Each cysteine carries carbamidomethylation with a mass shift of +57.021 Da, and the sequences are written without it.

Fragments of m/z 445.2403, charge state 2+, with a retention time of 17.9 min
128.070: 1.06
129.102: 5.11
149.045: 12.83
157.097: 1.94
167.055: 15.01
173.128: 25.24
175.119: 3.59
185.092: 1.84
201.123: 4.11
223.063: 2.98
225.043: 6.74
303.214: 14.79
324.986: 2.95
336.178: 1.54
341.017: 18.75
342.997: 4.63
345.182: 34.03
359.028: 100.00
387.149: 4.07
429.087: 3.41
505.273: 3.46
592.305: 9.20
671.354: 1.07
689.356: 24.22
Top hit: SLPSSDKR - very high
Precursor error: -0.5 ppm
Cleavages seen: 5 of 7
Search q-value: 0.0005
Measured neutral mass: 888.466 Da
Order not fixed by the main ion series: S1-L2, S5-D6
Fragment matches: {"345.182": "y6++", "173.128": "a2", "689.356": "y6", "303.214": "y2", "592.305": "y5", "201.123": "b2", "387.149": "internal PSSD", "175.119": "y1", "505.273": "y4", "157.097": "internal PS-CO", "185.092": "internal PS", "336.178": "y6-H2O++"}

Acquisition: Source organism: Mus musculus. Sample details: genotype: wild type; material: kidney; extract: integral membrane fraction (carbonate-extracted); time: adult. The digestion used trypsin.